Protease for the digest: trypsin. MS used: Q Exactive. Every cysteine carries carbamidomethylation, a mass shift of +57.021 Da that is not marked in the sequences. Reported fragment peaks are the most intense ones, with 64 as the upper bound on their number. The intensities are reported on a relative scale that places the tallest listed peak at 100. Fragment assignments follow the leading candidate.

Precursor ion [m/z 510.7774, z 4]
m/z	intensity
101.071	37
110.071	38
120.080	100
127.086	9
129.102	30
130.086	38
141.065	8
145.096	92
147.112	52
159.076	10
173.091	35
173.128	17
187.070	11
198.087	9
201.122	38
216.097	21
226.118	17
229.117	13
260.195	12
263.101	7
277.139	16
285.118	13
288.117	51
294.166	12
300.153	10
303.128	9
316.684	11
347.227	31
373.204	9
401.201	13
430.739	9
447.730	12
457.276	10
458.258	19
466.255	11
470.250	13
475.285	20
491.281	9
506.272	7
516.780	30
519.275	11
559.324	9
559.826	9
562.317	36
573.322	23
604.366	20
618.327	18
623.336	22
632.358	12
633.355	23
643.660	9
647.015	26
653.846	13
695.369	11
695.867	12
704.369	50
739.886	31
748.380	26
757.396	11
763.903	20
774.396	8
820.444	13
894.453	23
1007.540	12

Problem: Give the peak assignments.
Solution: y1 147.112, y2 260.195, y3 347.227, y4 475.285, y5 562.317, y6 633.355, y7 748.380, y12 2+ 695.369, y13 2+ 763.903, y14 2+ 820.444, y16 3+ 623.336, y17 3+ 647.015, b2 173.091, b3 288.117, b4 401.201, b9 2+ 516.780, b10 2+ 573.322, b12 2+ 704.369, b13 2+ 739.886, y1-H2O 129.102, y1-NH3 130.086, y4-H2O 457.276, y4-NH3 458.258, b14-H2O 2+ 774.396, a2 145.096, a4 373.204, prec-H2O 4+ 506.272, int AS-H2O 141.065, int AS 159.076, int SI-CO 173.128, int AD 187.070, int SQ-H2O 198.087, int SI 201.122, int SQ 216.097, int PQ 226.118, int DI 229.117, int FD 263.101, int SQS-H2O 285.118, int HR 294.166, int ADI 300.153, int SQS 303.128, int HRPQ 519.275, Q immonium 101.071, H immonium 110.071, F immonium 120.080, y12 2+ M+1 695.867

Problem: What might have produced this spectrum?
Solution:
1) TADIIHRPQIFDASQSIK (secure, 99%)